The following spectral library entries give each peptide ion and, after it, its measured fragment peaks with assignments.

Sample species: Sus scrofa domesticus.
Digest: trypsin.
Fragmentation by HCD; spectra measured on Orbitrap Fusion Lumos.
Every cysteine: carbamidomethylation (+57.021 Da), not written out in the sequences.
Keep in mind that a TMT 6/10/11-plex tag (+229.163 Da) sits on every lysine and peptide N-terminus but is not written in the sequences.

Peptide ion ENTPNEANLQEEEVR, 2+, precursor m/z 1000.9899
[
230.170  999 (intact tag)
359.213  555 (b1)
473.256  518 (b2)
274.187  497 (y2)
175.119  488 (y1)
574.303  484 (b3)
546.308  424 (a3)
331.217  403 (a1)
341.145  251 (PNE internal)
212.102  244 (PN internal)
1428.678  236
241.081  215 (EE-H2O internal)
1088.539  182
445.261  179 (a2)
914.441  177 (b6)
158.092  165 (y1-NH3)
412.182  155 (PNEA internal)
532.272  148 (y4)
188.159  137
526.225  134 (PNEAN internal)
181.594  129
1099.519  127 (b8)
785.398  124 (b5)
1087.537  124 (y9)
403.230  120 (y3)
257.160  111 (y2-NH3)
259.092  105 (EE internal)
1427.674  105 (y12)
315.129  97 (NEA internal)
985.480  95 (b7)
370.124  94
509.198  93
530.278  85
457.724  81
639.309  81 (PNEANL internal)
376.276  65
297.119  65 (NEA-H2O internal)
167.081  65
611.315  63
556.292  62 (b3-H2O)
324.118  62
142.097  62
1082.498  61 (b8-NH3)
230.176  60
258.108  59 (QE internal)
886.448  58 (a6)
410.203  57
299.171  55 (ANL internal)
138.055  55
230.113  55 (QE-CO internal)
195.076  55
1016.501  55 (y8)
367.161  54
176.159  53
1314.592  53
772.350  53 (y6-NH3)
1071.519  52 (a8)
757.401  51 (a5)
902.456  51 (y7)
186.087  49 (AN internal)
242.149  49 (LQ internal)
356.193  48 (NLQ internal)
248.180  48
183.112  48
]
Reliability: 99%